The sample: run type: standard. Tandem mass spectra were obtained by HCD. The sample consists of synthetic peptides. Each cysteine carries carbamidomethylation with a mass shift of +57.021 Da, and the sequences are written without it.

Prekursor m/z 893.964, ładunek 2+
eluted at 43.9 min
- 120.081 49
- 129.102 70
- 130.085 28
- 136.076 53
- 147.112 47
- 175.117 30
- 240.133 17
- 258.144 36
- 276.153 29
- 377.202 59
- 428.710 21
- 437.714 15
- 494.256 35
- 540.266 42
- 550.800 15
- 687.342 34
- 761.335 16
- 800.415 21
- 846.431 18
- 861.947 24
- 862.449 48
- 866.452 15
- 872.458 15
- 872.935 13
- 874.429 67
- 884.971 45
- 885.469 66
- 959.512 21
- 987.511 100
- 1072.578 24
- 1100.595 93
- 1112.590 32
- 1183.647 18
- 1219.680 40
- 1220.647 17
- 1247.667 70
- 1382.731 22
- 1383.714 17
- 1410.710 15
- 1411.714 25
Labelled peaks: 147.112 -> y1 +K, 276.153 -> y2 +E, 377.202 -> y3 +T, 540.266 -> y4 +Y, 687.342 -> y5 +F, 800.415 -> y6 +L, 761.335 -> b7, 874.429 -> b8 +L, 437.714 -> b8++, 987.511 -> b9 +L, 494.256 -> b9++, 1100.595 -> b10 +L, 550.800 -> b10++, 1247.667 -> b11 +F, 1410.710 -> b12 +Y, 129.102 -> y1-H2O, 130.085 -> y1-NH3, 258.144 -> y2-H2O, 428.710 -> b8-H2O++, 846.431 -> a8, 959.512 -> a9, 1382.731 -> a12, 884.971 -> p-H2O++, 120.081 -> F immonium, 136.076 -> Y immonium, 885.469 -> p-H2O++ 13C, 1411.714 -> b12 13C
Proposed sequence: SREAETSLLLFYTEK
P(correct): 99%
Molecular formula: C80H127N19O27 | Monoisotopic mass: 1785.9149 Da | Share of listed intensity explained: 78% | Precursor neutral mass: 1785.913 Da